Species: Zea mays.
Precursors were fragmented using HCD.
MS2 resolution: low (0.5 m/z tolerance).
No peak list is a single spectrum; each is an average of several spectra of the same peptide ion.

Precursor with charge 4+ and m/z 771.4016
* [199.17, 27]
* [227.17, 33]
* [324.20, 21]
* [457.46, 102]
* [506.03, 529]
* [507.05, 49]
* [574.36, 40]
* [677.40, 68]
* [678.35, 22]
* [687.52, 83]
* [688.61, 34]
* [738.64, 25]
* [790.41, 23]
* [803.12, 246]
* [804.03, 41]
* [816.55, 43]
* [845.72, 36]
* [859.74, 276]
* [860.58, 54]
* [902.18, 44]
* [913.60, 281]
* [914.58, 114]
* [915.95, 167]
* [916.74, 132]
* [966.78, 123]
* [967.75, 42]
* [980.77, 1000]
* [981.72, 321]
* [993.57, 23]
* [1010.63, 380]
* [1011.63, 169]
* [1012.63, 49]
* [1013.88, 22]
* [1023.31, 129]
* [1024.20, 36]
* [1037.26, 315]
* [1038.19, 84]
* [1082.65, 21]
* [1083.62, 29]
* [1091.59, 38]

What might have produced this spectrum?
- FREEDIVSDREVELLELPPELWNVR [99%]

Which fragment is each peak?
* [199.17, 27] ?
* [227.17, 33] ?
* [324.20, 21] ?
* [457.46, 102] y7^2
* [506.03, 529] y8^2
* [507.05, 49] ?
* [574.36, 40] y4
* [677.40, 68] b5
* [678.35, 22] b5+i
* [687.52, 83] y5
* [688.61, 34] y5+i
* [738.64, 25] b12^2
* [790.41, 23] b6
* [803.12, 246] b13^2 or y20^3
* [804.03, 41] ?
* [816.55, 43] y6
* [845.72, 36] ?
* [859.74, 276] b14^2
* [860.58, 54] ?
* [902.18, 44] ?
* [913.60, 281] y7
* [914.58, 114] y7+i
* [915.95, 167] b15^2
* [916.74, 132] ?
* [966.78, 123] ?
* [967.75, 42] ?
* [980.77, 1000] b16^2
* [981.72, 321] ?
* [993.57, 23] y8-NH3
* [1010.63, 380] y8
* [1011.63, 169] y8+i
* [1012.63, 49] ?
* [1013.88, 22] ?
* [1023.31, 129] ?
* [1024.20, 36] ?
* [1037.26, 315] b17^2
* [1038.19, 84] ?
* [1082.65, 21] ?
* [1083.62, 29] ?
* [1091.59, 38] b9